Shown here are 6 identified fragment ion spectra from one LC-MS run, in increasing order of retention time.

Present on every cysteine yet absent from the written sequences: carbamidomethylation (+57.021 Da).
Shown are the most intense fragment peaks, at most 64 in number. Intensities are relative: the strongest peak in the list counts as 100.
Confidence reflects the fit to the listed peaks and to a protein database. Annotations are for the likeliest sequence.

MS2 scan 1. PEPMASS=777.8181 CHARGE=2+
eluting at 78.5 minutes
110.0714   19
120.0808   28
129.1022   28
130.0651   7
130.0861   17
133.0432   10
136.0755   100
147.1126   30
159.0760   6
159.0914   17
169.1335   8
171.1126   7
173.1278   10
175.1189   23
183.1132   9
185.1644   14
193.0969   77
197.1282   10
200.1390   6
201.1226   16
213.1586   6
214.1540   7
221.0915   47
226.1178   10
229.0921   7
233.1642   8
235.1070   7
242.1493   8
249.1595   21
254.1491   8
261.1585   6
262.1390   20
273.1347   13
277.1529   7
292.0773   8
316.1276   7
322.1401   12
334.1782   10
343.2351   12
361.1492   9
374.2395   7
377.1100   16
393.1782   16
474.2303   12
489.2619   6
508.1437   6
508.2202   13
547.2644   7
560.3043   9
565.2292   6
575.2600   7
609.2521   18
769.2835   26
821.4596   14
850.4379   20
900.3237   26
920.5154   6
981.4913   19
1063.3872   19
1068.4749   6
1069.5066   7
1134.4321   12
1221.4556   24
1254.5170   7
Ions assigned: 147.1126 is y1 +K | 262.1390 is y2 +D | 393.1782 is y3 +M | 609.2521 is y5 +TD | 769.2835 is y6 +C | 900.3237 is y7 +M | 1063.3872 is y8 +Y | 1134.4321 is y9 +A | 1221.4556 is y10 +S | 221.0915 is b2 +GY | 334.1782 is b3 +L | 129.1022 is y1-H2O | 130.0861 is y1-NH3 | 474.2303 is b5-H2O | 193.0969 is a2 | 159.0760 is internal-SA | 173.1278 is internal-LS-CO | 183.1132 is internal-LS-H2O | 201.1226 is internal-LS | 235.1070 is internal-AY | 249.1595 is internal-YL-CO | 277.1529 is internal-YL | 292.0773 is internal-MC | 322.1401 is internal-SAY | 377.1100 is internal-CTD | 133.0432 is Imm-C(cam) | 136.0755 is Imm-Y
ID: GYLSAYMCTDMDK (confidence 0.99)
Stretches of unproven order: G1-Y2, T9-D10

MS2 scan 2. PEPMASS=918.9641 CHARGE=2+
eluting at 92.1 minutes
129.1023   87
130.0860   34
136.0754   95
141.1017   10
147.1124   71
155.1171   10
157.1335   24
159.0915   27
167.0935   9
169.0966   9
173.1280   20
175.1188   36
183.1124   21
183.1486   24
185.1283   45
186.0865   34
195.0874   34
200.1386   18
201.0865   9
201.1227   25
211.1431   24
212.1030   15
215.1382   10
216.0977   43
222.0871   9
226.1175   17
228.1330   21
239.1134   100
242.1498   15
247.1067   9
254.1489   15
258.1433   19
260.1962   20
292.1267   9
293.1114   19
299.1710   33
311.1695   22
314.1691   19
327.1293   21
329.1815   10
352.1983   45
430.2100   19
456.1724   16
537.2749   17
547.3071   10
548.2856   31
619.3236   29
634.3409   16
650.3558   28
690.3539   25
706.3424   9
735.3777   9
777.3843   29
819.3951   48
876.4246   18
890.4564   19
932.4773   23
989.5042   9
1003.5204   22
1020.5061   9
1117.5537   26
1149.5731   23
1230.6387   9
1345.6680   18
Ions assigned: 147.1124 is y1 +K | 260.1962 is y2 +L | 548.2856 is y4 +CQ | 619.3236 is y5 +A | 690.3539 is y6 +A | 819.3951 is y7 +E | 932.4773 is y8 +I | 1003.5204 is y9 +A | 1117.5537 is y10 +N | 1230.6387 is y11 +L | 1345.6680 is y12 +D | 201.1227 is b2 +IS | 329.1815 is b3 +Q | 129.1023 is y1-H2O | 130.0860 is y1-NH3 | 183.1124 is b2-H2O | 311.1695 is b3-H2O | 173.1280 is a2 | 299.1710 is internal-LNA | 314.1691 is internal-AIE | 136.0754 is Imm-Y
ID: ISQYDLNAIEAACQLK (confidence 0.99)
Stretches of unproven order: I1-S2, C13-Q14

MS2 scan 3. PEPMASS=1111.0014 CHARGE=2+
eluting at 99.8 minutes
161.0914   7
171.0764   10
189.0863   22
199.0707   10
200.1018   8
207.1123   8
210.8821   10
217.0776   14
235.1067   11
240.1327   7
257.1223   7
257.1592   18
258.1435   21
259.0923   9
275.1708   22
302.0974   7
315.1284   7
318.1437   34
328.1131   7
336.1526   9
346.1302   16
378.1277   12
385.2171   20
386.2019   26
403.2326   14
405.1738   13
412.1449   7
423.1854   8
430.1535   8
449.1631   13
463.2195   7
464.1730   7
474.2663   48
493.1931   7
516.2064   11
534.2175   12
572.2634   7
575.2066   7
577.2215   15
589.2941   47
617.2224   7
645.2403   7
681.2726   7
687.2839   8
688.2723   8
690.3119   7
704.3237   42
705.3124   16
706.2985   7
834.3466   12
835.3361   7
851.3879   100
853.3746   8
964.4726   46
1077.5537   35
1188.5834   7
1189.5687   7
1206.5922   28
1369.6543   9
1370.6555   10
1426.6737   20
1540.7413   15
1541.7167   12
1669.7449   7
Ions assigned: 275.1708 is y2 +QK | 403.2326 is y3 +Q | 474.2663 is y4 +A | 589.2941 is y5 +D | 704.3237 is y6 +D | 851.3879 is y7 +F | 964.4726 is y8 +I | 1077.5537 is y9 +L | 1206.5922 is y10 +E | 1369.6543 is y11 +Y | 1426.6737 is y12 +G | 1540.7413 is y13 +N | 1669.7449 is y14 +E | 189.0863 is b2 +ST | 336.1526 is b3 +F | 423.1854 is b4 +S | 681.2726 is b6 +EE | 257.1592 is y2-H2O | 258.1435 is y2-NH3 | 385.2171 is y3-H2O | 386.2019 is y3-NH3 | 572.2634 is y5-NH3 | 687.2839 is y6-NH3 | 834.3466 is y7-NH3 | 1188.5834 is y10-H2O | 1189.5687 is y10-NH3 | 171.0764 is b2-H2O | 318.1437 is b3-H2O | 405.1738 is b4-H2O | 534.2175 is b5-H2O | 161.0914 is a2 | 200.1018 is internal-AQ | 207.1123 is internal-FS-CO | 235.1067 is internal-FS | 257.1223 is internal-QQ | 259.0923 is internal-EE | 302.0974 is internal-DDA | 315.1284 is internal-DAQ | 378.1277 is internal-FDD | 430.1535 is internal-EENG | 449.1631 is internal-FDDA | 463.2195 is internal-GYEL | 464.1730 is internal-ENGY | 493.1931 is internal-FSEE | 1370.6555 is y11 13C
ID: STFSEENGYELIFDDAQQK (confidence 0.99)
Stretches of unproven order: S1-T2, Q18-K19

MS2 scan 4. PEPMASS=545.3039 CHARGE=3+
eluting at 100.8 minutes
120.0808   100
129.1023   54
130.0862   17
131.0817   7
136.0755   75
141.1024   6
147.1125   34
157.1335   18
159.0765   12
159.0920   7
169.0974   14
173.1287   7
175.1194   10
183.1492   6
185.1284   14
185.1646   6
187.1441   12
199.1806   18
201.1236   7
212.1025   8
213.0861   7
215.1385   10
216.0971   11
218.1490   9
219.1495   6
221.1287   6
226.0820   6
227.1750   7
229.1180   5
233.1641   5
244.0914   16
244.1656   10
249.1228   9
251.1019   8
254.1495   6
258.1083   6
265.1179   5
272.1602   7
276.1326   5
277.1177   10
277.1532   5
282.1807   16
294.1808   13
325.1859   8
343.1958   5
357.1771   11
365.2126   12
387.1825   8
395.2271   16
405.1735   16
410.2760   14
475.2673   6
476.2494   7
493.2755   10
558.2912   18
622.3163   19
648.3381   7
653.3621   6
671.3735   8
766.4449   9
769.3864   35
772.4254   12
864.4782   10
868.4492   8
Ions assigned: 147.1125 is y1 +K | 218.1490 is y2 +A | 365.2126 is y3 +F | 493.2755 is y4 +Q | 622.3163 is y5 +E | 769.3864 is y6 +F | 868.4492 is y7 +V | 244.0914 is b2 +NE | 357.1771 is b3 +L | 653.3621 is b6 +KPA | 766.4449 is b7 +L | 129.1023 is y1-H2O | 130.0862 is y1-NH3 | 201.1236 is y2-NH3 | 475.2673 is y4-H2O | 476.2494 is y4-NH3 | 226.0820 is b2-H2O | 216.0971 is a2 | 282.1807 is internal-PAL | 405.1735 is internal-FEQ | 410.2760 is internal-LKPA | 120.0808 is Imm-F
ID: NELKPALVFEQFAK (confidence 0.99)
Stretches of unproven order: N1-E2, K4-A6
Likely also present: LASALDYETLYTFK [z=3] - 185.1284 is b2 | 272.1602 is b3 | 294.1808 is y2 | 343.1958 is b4 | 395.2271 is y3 | 558.2912 is y4 | 671.3735 is y5 | 772.4254 is y6

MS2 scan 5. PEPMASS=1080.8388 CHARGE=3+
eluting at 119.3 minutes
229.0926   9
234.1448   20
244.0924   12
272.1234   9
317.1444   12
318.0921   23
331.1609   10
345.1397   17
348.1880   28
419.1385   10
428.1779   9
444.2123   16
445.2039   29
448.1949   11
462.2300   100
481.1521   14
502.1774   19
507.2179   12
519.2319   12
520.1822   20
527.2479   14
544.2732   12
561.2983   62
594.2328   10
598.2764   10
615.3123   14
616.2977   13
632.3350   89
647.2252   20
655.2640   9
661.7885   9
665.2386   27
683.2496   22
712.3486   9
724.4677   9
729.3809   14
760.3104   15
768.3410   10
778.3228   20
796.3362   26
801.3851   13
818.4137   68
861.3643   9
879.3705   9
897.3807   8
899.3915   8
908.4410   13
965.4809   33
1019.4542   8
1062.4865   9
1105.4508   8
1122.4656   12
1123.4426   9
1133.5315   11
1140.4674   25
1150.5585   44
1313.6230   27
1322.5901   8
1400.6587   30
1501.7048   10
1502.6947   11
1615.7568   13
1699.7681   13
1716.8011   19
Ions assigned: 234.1448 is y2 +SK | 348.1880 is y3 +N | 462.2300 is y4 +N | 561.2983 is y5 +V | 632.3350 is y6 +A | 818.4137 is y7 +W | 965.4809 is y8 +F | 1150.5585 is y10 +AN | 1313.6230 is y11 +Y | 1400.6587 is y12 +S | 1501.7048 is y13 +T | 1615.7568 is y14 +N | 1716.8011 is y15 +T | 520.1822 is b5 | 683.2496 is b6 +Y | 796.3362 is b7 +I | 897.3807 is b8 +T | 1140.4674 is b10 +NE | 331.1609 is y3-NH3 | 445.2039 is y4-NH3 | 544.2732 is y5-NH3 | 615.3123 is y6-NH3 | 801.3851 is y7-NH3 | 1133.5315 is y10-NH3 | 1699.7681 is y15-NH3 | 272.1234 is b3-H2O | 502.1774 is b5-H2O | 665.2386 is b6-H2O | 778.3228 is b7-H2O | 879.3705 is b8-H2O | 1122.4656 is b10-H2O | 1123.4426 is b10-NH3 | 768.3410 is a7 | 229.0926 is internal-NN | 244.0924 is internal-NE | 317.1444 is internal-TNT | 318.0921 is internal-SDD | 345.1397 is internal-TNE | 419.1385 is internal-TSDD | 448.1949 is internal-NFW | 481.1521 is internal-SDDY | 519.2319 is internal-ANFW
ID: TTSDDYITNEVTAITNTSYANFWAVNNSK (confidence 0.99)
Stretches of unproven order: T1-D5, N9-E10, V11-I14, A20-N21, S28-K29

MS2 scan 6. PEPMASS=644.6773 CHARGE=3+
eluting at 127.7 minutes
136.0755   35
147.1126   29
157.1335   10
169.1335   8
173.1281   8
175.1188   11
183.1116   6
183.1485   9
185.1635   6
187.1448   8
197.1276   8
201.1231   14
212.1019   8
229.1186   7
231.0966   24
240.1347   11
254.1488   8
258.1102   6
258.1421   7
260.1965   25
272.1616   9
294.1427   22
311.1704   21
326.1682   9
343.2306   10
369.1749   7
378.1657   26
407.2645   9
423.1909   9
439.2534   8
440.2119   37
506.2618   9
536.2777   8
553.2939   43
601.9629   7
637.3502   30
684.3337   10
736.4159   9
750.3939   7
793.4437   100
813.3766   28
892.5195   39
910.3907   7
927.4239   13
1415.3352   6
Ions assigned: 147.1126 is y1 +K | 260.1965 is y2 +L | 407.2645 is y3 +F | 637.3502 is y5 +TE | 736.4159 is y6 +V | 793.4437 is y7 +G | 892.5195 is y8 +V | 212.1019 is b2 +NP | 311.1704 is b3 +V | 440.2119 is b4 +E | 553.2939 is b5 +L | 684.3337 is b6 +M | 813.3766 is b7 +E | 927.4239 is b8 +N | 294.1427 is b3-NH3 | 423.1909 is b4-NH3 | 536.2777 is b5-NH3 | 910.3907 is b8-NH3 | 169.1335 is internal-PV-CO | 173.1281 is internal-VT-CO | 183.1116 is internal-VT-H2O | 197.1276 is internal-PV | 201.1231 is internal-VT | 229.1186 is internal-VE | 231.0966 is internal-TE | 240.1347 is internal-GVT-H2O | 258.1421 is internal-GVT | 326.1682 is internal-PVE | 378.1657 is internal-TEF | 439.2534 is internal-PVEL
ID: NPVELMENIVGVTEFLK (confidence 0.99)
Stretches of unproven order: N1-P2, T13-E14

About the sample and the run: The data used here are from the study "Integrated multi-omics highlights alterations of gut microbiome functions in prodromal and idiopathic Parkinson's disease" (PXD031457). Experimental condition: organism: human gut metagenome; material: feces. The proteins underwent trypsin digestion. For these measurements the instrument was Q Exactive HF.